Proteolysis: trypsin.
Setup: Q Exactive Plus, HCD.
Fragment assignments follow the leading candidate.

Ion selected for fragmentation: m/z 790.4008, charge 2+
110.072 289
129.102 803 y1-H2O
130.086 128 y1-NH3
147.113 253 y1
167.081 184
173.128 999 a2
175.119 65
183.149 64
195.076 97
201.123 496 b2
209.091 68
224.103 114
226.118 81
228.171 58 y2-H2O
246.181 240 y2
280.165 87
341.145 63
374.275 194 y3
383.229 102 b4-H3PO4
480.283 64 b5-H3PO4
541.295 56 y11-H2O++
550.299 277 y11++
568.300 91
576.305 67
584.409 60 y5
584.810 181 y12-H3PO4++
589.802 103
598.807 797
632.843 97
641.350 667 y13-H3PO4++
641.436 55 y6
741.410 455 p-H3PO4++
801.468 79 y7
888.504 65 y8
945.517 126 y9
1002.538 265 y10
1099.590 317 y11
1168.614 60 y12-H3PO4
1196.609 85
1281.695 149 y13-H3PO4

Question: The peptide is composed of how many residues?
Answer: 15 residues.

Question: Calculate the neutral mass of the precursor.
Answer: In daltons, 1578.787, from (m/z − 1.00728) × 2.

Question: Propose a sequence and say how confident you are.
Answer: SILS[+79.9663]PGGSC[+57.0215]GPIKVK - 0.99

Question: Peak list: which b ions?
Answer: b2.

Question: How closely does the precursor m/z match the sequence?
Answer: That is an error of +1.9 ppm, since the calculated m/z is 790.3993.

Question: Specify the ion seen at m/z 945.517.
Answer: m/z: 945.517 | Ion: y9 | Description: the last 9 residues (GSCGPIKVK), charge 1+